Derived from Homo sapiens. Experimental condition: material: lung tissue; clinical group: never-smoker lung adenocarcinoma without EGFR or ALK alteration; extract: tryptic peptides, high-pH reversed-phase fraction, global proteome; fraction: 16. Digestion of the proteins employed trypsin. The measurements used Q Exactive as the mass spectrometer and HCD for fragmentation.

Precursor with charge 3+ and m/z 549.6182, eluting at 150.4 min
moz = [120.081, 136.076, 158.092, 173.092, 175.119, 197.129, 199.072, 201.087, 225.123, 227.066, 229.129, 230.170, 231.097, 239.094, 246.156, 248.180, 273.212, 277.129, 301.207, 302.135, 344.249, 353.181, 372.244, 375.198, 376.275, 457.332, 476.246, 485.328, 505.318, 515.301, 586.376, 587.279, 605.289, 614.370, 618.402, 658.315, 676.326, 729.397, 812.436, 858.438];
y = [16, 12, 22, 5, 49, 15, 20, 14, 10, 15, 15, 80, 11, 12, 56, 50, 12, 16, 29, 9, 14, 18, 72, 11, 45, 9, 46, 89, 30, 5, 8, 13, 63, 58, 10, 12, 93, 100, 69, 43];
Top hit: [+229.1629]-AALEDT[+27.9949]LAETEAR (90%)
Mods: a TMT 6/10/11-plex tag on the N-terminus and formylation on T6 | Formula: C66[13C]4H116N17[15N]O27 | Monoisotopic mass: 1645.8362 Da | Precursor error: -2.1 ppm | Organism: Homo sapiens
Assignments: y1-NH3 158.092 | AE-CO internal 173.092 | y1 175.119 | AE internal 201.087 | y2-NH3 229.129 | intact tag 230.170 | ET internal 231.097 | y2 246.156 | a1 273.212 | b1 301.207 | AET internal 302.135 | a2 344.249 | b2 372.244 | y3 375.198 | a3 457.332 | y4 476.246 | b3 485.328 | a4 586.376 | y5-H2O 587.279 | y5 605.289 | b4 614.370 | y6-H2O 658.315 | y6 676.326 | b5 729.397 | b6 858.438